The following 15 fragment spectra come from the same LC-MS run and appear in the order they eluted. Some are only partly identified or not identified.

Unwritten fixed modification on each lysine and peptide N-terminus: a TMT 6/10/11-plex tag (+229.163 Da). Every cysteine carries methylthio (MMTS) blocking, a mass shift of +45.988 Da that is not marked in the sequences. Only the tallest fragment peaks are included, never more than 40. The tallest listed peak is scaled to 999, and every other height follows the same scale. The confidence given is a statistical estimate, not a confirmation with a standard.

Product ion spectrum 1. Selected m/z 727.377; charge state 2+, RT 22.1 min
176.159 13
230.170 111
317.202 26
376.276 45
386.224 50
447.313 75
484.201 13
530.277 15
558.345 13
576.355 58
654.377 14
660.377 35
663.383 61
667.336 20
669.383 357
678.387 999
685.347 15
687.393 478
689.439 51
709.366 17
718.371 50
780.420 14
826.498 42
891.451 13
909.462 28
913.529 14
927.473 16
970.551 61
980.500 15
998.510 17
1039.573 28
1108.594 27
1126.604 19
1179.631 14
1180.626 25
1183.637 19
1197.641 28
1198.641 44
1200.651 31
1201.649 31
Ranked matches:
1. SS(ph)GSHLEAK | 0.95
Elemental formula: C53[13C]8H103N14[15N]2O22P
Backbone bonds with an ion: 8 of 8
From protein: Voltage-gated monoatomic cation channel TMEM109 (Tmem109, Q3UBX0)
Protein positions: 207-215
Protein's organism: Mus musculus
Peak identities:
m/z 376.276: y1
m/z 447.313: y2
m/z 576.355: y3
m/z 689.439: y4
m/z 826.498: y5
m/z 913.529: y6
m/z 970.551: y7
m/z 317.202: b1
m/z 484.201: b2
m/z 558.345: y3-H2O
m/z 1039.573: y8-H3PO4
m/z 386.224: b2-H3PO4
m/z 530.277: b4-H3PO4
m/z 667.336: b5-H3PO4
m/z 780.420: b6-H3PO4
m/z 909.462: b7-H3PO4
m/z 980.500: b8-H3PO4
m/z 678.387: p-H3PO4²⁺
m/z 718.371: p-H2O²⁺
m/z 230.170: cleaved tag

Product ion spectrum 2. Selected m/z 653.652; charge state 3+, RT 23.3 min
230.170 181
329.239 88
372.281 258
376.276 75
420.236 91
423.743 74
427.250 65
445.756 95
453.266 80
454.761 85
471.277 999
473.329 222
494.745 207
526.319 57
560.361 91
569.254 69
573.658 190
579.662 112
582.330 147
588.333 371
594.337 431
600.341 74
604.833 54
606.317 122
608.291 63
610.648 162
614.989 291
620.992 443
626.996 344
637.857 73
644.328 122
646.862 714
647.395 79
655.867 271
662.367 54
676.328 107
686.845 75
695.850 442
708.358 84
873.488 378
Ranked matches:
1. GTT(ph)PPRS(ph)PESSPK | 0.85
2. GT(ph)TPPRS(ph)PESSPK | 0.10
The doubt is over which residue is modified.
Elemental formula: C72[13C]8H135N19[15N]2O31P2
Backbone bonds with an ion: 6 of 12
From protein: Junctophilin-1 (Jph1, Q9ET80)
Protein positions: 459-471
Protein's organism: Mus musculus
Peak identities, assuming the first:
m/z 376.276: y1
m/z 473.329: y2
m/z 560.361: y3
m/z 647.395: y4
m/z 873.488: y6
m/z 695.850: y10²⁺
m/z 569.254: b3
m/z 646.862: y10-H3PO4²⁺
m/z 686.845: y10-H2O²⁺
m/z 471.277: b3-H3PO4
m/z 494.745: b7-H3PO4²⁺
m/z 620.992: p-H3PO4³⁺
m/z 230.170: cleaved tag

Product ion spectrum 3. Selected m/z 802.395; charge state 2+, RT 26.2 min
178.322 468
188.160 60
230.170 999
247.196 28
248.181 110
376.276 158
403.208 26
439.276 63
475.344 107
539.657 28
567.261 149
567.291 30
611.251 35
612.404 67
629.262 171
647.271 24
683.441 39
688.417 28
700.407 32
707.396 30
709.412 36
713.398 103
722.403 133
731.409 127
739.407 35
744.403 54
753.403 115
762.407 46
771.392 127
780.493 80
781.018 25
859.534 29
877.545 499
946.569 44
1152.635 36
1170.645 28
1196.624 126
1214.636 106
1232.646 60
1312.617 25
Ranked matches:
1. YS(ph)S(ph)PPAHVK | 0.55
2. Y(ph)SS(ph)PPAHVK | 0.35
The doubt is over which residue is modified.
From protein: Titin (Ttn, A2ASS6)
Protein positions: 33931-33939
Protein's organism: Mus musculus
Peak identities, assuming the first:
m/z 376.276: y1
m/z 475.344: y2
m/z 612.404: y3
m/z 683.441: y4
m/z 780.493: y5
m/z 877.545: y6
m/z 439.276: y6²⁺
m/z 946.569: y7-H3PO4
m/z 753.403: p-H3PO4²⁺
m/z 403.208: internal PPAH
m/z 230.170: cleaved tag

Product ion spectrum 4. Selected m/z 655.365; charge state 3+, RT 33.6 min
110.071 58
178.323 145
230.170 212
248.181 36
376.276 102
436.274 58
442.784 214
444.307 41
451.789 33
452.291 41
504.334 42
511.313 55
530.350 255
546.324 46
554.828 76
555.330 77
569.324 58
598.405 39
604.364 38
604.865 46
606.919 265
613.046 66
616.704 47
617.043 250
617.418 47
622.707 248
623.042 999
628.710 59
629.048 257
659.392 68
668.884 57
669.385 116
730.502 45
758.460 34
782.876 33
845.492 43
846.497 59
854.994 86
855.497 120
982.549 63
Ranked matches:
1. KLS(ph)DHSVEPGK | 0.99
Elemental formula: C75[13C]12H146N18[15N]3O27P
Backbone bonds with an ion: 5 of 10
From protein: Titin (Ttn, A2ASS6)
Protein positions: 6879-6889
Protein's organism: Mus musculus
Peak identities:
m/z 376.276: y1
m/z 530.350: y3
m/z 659.392: y4
m/z 758.460: y5
m/z 845.492: y6
m/z 442.784: b4-H3PO4²⁺
m/z 511.313: b5-H3PO4²⁺
m/z 554.828: b6-H3PO4²⁺
m/z 604.364: b7-H3PO4²⁺
m/z 668.884: b8-H3PO4²⁺
m/z 622.707: p-H3PO4³⁺
m/z 982.549: p²⁺
m/z 110.071: imm(H)
m/z 230.170: cleaved tag
m/z 555.330: b6-H3PO4²⁺ M+1
m/z 604.865: b7-H3PO4²⁺ M+1

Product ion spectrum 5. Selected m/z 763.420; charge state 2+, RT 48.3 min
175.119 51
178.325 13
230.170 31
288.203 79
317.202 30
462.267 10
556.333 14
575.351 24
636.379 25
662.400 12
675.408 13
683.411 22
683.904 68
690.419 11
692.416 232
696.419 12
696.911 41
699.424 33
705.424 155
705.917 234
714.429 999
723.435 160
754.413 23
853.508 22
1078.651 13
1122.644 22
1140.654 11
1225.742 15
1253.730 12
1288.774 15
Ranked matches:
1. SPLRTS(ph)LSSLR | 0.70
2. SPLRT(ph)SLSSLR | 0.30
The doubt is over which residue is modified.
From protein: Junctophilin-2 (Jph2, Q9ET78)
Protein positions: 157-167
Protein's organism: Mus musculus
Peak identities, assuming the first:
m/z 175.119: y1
m/z 288.203: y2
m/z 462.267: y4
m/z 575.351: y5
m/z 317.202: b1
m/z 556.333: y10-H3PO4²⁺
m/z 853.508: b6-H3PO4
m/z 1140.654: b9-H3PO4
m/z 1253.730: b10-H3PO4
m/z 714.429: p-H3PO4²⁺
m/z 754.413: p-H2O²⁺
m/z 230.170: cleaved tag

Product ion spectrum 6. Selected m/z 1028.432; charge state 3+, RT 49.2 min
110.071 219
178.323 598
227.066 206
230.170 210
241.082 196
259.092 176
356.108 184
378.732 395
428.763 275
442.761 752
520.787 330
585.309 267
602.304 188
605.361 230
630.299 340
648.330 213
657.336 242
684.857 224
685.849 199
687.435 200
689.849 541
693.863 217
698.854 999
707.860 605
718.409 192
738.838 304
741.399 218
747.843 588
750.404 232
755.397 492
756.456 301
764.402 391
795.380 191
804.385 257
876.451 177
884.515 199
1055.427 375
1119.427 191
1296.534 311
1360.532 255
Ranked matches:
1. SRTLS(ph)QSSES(ph)GTLPSGPPGHTM(ox)EVSC | 0.20
2. SRTLS(ph)QSS(ph)ESGTLPSGPPGHTM(ox)EVSC | 0.15
3. SRTLS(ph)QS(ph)SESGTLPSGPPGHTM(ox)EVSC | 0.10
4. SRTLS(ph)QSSESGT(ph)LPSGPPGHTM(ox)EVSC | 0.10
The doubt is over which residue is modified.
Peak identities, assuming the first:
m/z 1119.427: y10
m/z 1360.532: y13
m/z 687.435: b4
m/z 1055.427: y10-CH4SO
m/z 1296.534: y13-CH4SO
m/z 756.456: b5-H3PO4
m/z 378.732: b5-H3PO4²⁺
m/z 884.515: b6-H3PO4
m/z 442.761: b6-H3PO4²⁺
m/z 110.071: imm(H)
m/z 230.170: cleaved tag

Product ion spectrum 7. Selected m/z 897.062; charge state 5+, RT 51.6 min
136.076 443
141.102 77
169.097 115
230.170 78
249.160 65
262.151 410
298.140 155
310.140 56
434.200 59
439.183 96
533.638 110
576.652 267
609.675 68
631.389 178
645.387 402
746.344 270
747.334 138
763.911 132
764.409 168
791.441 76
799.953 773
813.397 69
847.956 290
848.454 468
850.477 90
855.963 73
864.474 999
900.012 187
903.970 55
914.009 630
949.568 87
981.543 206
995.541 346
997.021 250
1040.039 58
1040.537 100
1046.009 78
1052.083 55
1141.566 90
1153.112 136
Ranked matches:
1. RGPARPSLPGAPPDEVYLSDSPAEPAPVKTGS(ph)PSQGDSR | 0.80
2. RGPARPSLPGAPPDEVYLSDSPAEPAPVKT(ph)GSPSQGDSR | 0.10
The doubt is over which residue is modified.
From protein: Synaptopodin 2-like protein (Synpo2l, Q8BWB1)
Protein positions: 157-195
Protein's organism: Mus musculus
Peak identities, assuming the first:
m/z 262.151: y2
m/z 434.200: y4
m/z 746.344: y7
m/z 645.387: b11²⁺
m/z 799.953: b14²⁺
m/z 533.638: b14³⁺
m/z 864.474: b15²⁺
m/z 576.652: b15³⁺
m/z 914.009: b16²⁺
m/z 609.675: b16³⁺
m/z 995.541: b17²⁺
m/z 1052.083: b18²⁺
m/z 1153.112: b20²⁺
m/z 763.911: y13-H3PO4²⁺
m/z 847.956: y15-H3PO4²⁺
m/z 1040.039: y19-H3PO4²⁺
m/z 791.441: b14-NH3²⁺
m/z 855.963: b15-NH3²⁺
m/z 141.102: internal PA-CO
m/z 169.097: internal PA
m/z 298.140: internal PAE
m/z 310.140: internal PPD
m/z 439.183: internal PPDE
m/z 136.076: imm(Y)
m/z 230.170: cleaved tag
m/z 764.409: y13-H3PO4²⁺ M+1
m/z 848.454: y15-H3PO4²⁺ M+1
m/z 1040.537: y19-H3PO4²⁺ M+1

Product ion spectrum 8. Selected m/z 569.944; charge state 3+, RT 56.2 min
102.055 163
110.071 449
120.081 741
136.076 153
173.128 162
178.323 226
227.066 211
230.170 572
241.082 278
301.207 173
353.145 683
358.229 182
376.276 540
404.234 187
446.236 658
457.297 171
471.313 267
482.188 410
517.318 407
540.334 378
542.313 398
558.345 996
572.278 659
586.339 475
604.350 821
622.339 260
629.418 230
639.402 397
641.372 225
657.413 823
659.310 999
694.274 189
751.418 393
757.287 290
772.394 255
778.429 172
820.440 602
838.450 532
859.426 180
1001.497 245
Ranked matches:
1. SSLSFSLSGS(ph)PSSR | 0.98
Elemental formula: C66[13C]4H116N18[15N]O28P
Backbone bonds with an ion: 7 of 13
From protein: Unconventional myosin-XVIIIa (Myo18a, A0A4Y5WWJ7)
Protein positions: 2109-2122
Protein's organism: Mus musculus
Peak identities:
m/z 446.236: y4
m/z 757.287: y7
m/z 404.234: b2
m/z 517.318: b3
m/z 604.350: b4
m/z 751.418: b5
m/z 838.450: b6
m/z 572.278: y6-H3PO4
m/z 659.310: y7-H3PO4
m/z 772.394: y8-H3PO4
m/z 859.426: y9-H3PO4
m/z 586.339: b4-H2O
m/z 820.440: b6-H2O
m/z 120.081: imm(F)
m/z 230.170: cleaved tag

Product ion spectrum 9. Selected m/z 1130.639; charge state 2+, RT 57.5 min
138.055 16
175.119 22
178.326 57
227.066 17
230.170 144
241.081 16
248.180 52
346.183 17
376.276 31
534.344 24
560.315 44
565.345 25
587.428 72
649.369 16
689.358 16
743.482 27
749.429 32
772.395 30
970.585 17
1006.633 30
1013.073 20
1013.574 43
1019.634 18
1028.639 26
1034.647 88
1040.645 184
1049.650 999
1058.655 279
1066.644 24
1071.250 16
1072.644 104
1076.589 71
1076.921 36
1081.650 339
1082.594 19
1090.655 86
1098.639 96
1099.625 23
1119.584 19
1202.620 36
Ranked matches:
1. KSS(ph)KLIM(ox)ELTGGGR | 0.55
2. KS(ph)SKLIM(ox)ELTGGGR | 0.35
The doubt is over which residue is modified.
From protein: Myozenin-1 (Myoz1, Q9JK37)
Protein positions: 14-27
Protein's organism: Mus musculus
Peak identities, assuming the first:
m/z 175.119: y1
m/z 346.183: y4
m/z 560.315: y6
m/z 689.358: y7
m/z 587.428: b1
m/z 772.395: y8-CH4SO
m/z 743.482: b3-H3PO4
m/z 1081.650: p-H3PO4²⁺
m/z 1098.639: p-CH4SO²⁺
m/z 230.170: cleaved tag

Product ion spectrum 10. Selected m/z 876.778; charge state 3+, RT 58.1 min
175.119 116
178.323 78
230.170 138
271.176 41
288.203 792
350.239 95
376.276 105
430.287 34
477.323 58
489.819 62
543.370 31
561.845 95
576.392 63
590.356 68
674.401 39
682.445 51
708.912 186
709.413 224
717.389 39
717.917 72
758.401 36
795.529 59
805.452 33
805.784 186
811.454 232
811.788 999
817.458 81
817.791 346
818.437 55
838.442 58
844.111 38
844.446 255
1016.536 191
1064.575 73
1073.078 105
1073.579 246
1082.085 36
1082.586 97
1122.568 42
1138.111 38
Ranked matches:
1. TVIRLPS(ph)GSGPAS(ph)PTTGSAVDIR | 0.80
2. TVIRLPSGS(ph)GPAS(ph)PTTGSAVDIR | 0.05
The doubt is over which residue is modified.
From protein: AHNAK nucleoprotein (Ahnak, E9Q616)
Protein positions: 205-227
Protein's organism: Mus musculus
Peak identities, assuming the first:
m/z 175.119: y1
m/z 288.203: y2
m/z 717.389: y7
m/z 818.437: y8
m/z 1016.536: y10
m/z 430.287: b2
m/z 543.370: b3
m/z 350.239: b4²⁺
m/z 271.176: y2-NH3
m/z 682.445: b4-NH3
m/z 795.529: b5-NH3
m/z 489.819: b7-H3PO4²⁺
m/z 561.845: b9-H3PO4²⁺
m/z 590.356: b10-H3PO4²⁺
m/z 674.401: b12-H3PO4²⁺
m/z 844.111: p-H3PO4³⁺
m/z 230.170: cleaved tag

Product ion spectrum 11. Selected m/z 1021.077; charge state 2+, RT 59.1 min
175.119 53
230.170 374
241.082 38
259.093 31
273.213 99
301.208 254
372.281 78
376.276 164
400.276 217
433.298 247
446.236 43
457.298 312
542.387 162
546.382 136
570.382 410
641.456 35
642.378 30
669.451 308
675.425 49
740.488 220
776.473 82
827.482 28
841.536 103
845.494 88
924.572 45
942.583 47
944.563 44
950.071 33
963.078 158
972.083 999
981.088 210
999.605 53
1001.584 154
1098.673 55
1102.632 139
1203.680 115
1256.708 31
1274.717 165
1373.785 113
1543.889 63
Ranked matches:
1. AVGIVATTGVS(ph)TEIGK | 0.98
Elemental formula: C81[13C]8H156N19[15N]2O30P
Backbone bonds with an ion: 15 of 15
From protein: Sarcoplasmic/endoplasmic reticulum calcium ATPase 1 (Atp2a1, Q8R429)
Protein positions: 219-234
Protein's organism: Mus musculus
Peak identities:
m/z 376.276: y1
m/z 433.298: y2
m/z 546.382: y3
m/z 675.425: y4
m/z 776.473: y5
m/z 301.208: b1
m/z 400.276: b2
m/z 457.298: b3
m/z 570.382: b4
m/z 669.451: b5
m/z 740.488: b6
m/z 841.536: b7
m/z 942.583: b8
m/z 999.605: b9
m/z 1098.673: b10
m/z 845.494: y6-H3PO4
m/z 944.563: y7-H3PO4
m/z 1001.584: y8-H3PO4
m/z 1102.632: y9-H3PO4
m/z 1203.680: y10-H3PO4
m/z 1274.717: y11-H3PO4
m/z 1373.785: y12-H3PO4
m/z 1543.889: y14-H3PO4
m/z 924.572: b8-H2O
m/z 273.213: a1
m/z 372.281: a2
m/z 542.387: a4
m/z 641.456: a5
m/z 972.083: p-H3PO4²⁺
m/z 230.170: cleaved tag

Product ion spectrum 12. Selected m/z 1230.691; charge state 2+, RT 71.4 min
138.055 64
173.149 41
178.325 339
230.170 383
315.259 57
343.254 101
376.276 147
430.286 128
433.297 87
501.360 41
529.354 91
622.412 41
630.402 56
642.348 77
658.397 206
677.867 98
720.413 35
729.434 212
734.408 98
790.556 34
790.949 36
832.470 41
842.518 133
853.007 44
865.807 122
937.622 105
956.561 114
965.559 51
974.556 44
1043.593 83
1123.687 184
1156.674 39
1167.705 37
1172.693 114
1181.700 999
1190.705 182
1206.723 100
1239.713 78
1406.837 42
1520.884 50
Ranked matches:
1. LSVEALNSLT(ph)GEFKGK | 0.99
Elemental formula: C99[13C]12H186N22[15N]3O34P
Backbone bonds with an ion: 14 of 15
From protein: Creatine kinase M-type (Ckm, P07310)
Protein positions: 157-172
Protein's organism: Mus musculus
Peak identities:
m/z 376.276: y1
m/z 433.297: y2
m/z 790.556: y3
m/z 937.622: y4
m/z 1123.687: y6
m/z 343.254: b1
m/z 430.286: b2
m/z 529.354: b3
m/z 658.397: b4
m/z 729.434: b5
m/z 842.518: b6
m/z 956.561: b7
m/z 1043.593: b8
m/z 1156.674: b9
m/z 1206.723: y7-H3PO4
m/z 1406.837: y9-H3PO4
m/z 1520.884: y10-H3PO4
m/z 853.007: y12-H3PO4²⁺
m/z 1239.713: b10-H3PO4
m/z 965.559: b14-H3PO4²⁺
m/z 315.259: a1
m/z 501.360: a3
m/z 630.402: a4
m/z 1181.700: p-H3PO4²⁺
m/z 230.170: cleaved tag

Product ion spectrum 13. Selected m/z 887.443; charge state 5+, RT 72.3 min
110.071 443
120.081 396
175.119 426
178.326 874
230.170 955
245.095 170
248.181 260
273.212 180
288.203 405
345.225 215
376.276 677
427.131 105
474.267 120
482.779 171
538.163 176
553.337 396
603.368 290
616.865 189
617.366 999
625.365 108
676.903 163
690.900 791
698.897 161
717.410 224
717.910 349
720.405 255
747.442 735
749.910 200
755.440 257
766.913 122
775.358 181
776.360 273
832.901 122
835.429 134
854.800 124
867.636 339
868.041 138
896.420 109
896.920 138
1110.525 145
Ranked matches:
1. KIEFEQFLPM(ox)M(ox)QAISNNKDQGGY(ph)EDFVEGLR | 0.70
2. KIEFEQFLPM(ox)M(ox)QAIS(ph)NNKDQGGYEDFVEGLR | 0.20
The doubt is over which residue is modified.
From protein: Myosin light chain 1/3, skeletal muscle isoform (Myl1, P05977)
Protein positions: 101-131
Protein's organism: Mus musculus
Peak identities, assuming the first:
m/z 175.119: y1
m/z 288.203: y2
m/z 345.225: y3
m/z 474.267: y4
m/z 720.405: y6
m/z 835.429: y7
m/z 553.337: b5²⁺
m/z 617.366: b6²⁺
m/z 690.900: b7²⁺
m/z 747.442: b8²⁺
m/z 120.081: imm(F)
m/z 230.170: cleaved tag

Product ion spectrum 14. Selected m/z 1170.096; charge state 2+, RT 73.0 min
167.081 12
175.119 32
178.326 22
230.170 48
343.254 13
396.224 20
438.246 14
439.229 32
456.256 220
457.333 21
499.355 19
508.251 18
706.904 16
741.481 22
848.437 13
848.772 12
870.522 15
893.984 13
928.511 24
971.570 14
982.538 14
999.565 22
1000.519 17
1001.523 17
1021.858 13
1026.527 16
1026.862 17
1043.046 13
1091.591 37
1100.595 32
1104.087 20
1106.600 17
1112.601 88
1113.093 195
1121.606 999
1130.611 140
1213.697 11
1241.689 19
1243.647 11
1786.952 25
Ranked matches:
1. LRLEEELELGFSAS(ph)PPSR | 0.80
2. LRLEEELELGFS(ph)ASPPSR | 0.10
The doubt is over which residue is modified.
From protein: Titin (Ttn, A2ASS6)
Protein positions: 33902-33919
Protein's organism: Mus musculus
Peak identities, assuming the first:
m/z 175.119: y1
m/z 456.256: y4
m/z 343.254: b1
m/z 499.355: b2
m/z 741.481: b4
m/z 870.522: b5
m/z 999.565: b6
m/z 1241.689: b8
m/z 438.246: y4-H2O
m/z 439.229: y4-NH3
m/z 1000.519: y10-H3PO4
m/z 982.538: b6-NH3
m/z 971.570: a6
m/z 1213.697: a8
m/z 230.170: cleaved tag
m/z 1001.523: y10-H3PO4 M+1

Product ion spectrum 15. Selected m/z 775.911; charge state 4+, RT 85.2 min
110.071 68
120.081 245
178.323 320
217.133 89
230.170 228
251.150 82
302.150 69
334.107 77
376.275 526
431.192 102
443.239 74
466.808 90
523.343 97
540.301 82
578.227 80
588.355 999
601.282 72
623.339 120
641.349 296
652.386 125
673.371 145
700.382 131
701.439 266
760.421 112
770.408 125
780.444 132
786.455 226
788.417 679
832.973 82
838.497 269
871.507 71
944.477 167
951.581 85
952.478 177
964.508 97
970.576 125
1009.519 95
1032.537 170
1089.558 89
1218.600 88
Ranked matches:
1. YFTFPFGEM(ox)ALSAEEALIHLPDK | 0.99
Elemental formula: C140[13C]8H220N28[15N]2O40S
Backbone bonds with an ion: 12 of 22
From protein: Glycogen debranching enzyme (Agl, F8VPN4)
Protein positions: 429-451
Protein's organism: Mus musculus
Peak identities:
m/z 376.275: y1
m/z 588.355: y3
m/z 701.439: y4
m/z 838.497: y5
m/z 951.581: y6
m/z 832.973: y13²⁺
m/z 540.301: b2
m/z 641.349: b3
m/z 788.417: b4
m/z 1032.537: b6
m/z 1089.558: b7
m/z 1218.600: b8
m/z 623.339: b3-H2O
m/z 770.408: b4-H2O
m/z 760.421: a4
m/z 251.150: internal IH
m/z 302.150: internal PFG
m/z 334.107: internal GEM(ox)
m/z 431.192: internal PFGE
m/z 578.227: internal PFGEM(ox)
m/z 110.071: imm(H)
m/z 120.081: imm(F)
m/z 230.170: cleaved tag

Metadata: Sample organism: Mus musculus. Experimental condition: strain: C57BL/6J; material: quadriceps muscle; extract: TiO2 phosphopeptide enrichment (acetyl-lysine flow-through); sex: male; mixed groups: young, aged, aged + Corylin, pooled reference. The digest was prepared with trypsin. MS instrument: Orbitrap Fusion Lumos.